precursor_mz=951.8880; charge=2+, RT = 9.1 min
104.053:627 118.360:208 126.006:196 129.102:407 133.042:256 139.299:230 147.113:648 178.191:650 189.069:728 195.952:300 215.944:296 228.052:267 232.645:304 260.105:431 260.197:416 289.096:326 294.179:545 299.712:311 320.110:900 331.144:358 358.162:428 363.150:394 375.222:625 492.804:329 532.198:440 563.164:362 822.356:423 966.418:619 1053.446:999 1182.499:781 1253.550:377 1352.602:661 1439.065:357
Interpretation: MGMAC(+57.02)GLESGSC(+57.02)SAEDLK (99%)
Molecular formula: C73H123N21O30S4 | Theoretical neutral mass: 1901.7628 Da | Explained intensity: 63% | Bonds covered: 10 of 17 | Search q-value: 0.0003 | Measured neutral mass: 1901.761 Da
Ion assignments:
147.113 → y1
260.197 → y2
375.222 → y3
822.356 → y7
966.418 → y9
1053.446 → y10
1182.499 → y11
1352.602 → y13
189.069 → b2
320.110 → b3
129.102 → y1-H2O
260.105 → int(GMA)
289.096 → int(AC(+57.02)G)
331.144 → int(C(+57.02)GL)
358.162 → int(EDL)
104.053 → imm M
133.042 → imm C(cam)

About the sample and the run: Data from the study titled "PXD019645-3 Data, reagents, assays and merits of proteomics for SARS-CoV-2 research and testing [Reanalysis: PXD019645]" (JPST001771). The sample: material: cells. The peptides result from digestion with trypsin. The spectra were recorded on Orbitrap Fusion Lumos.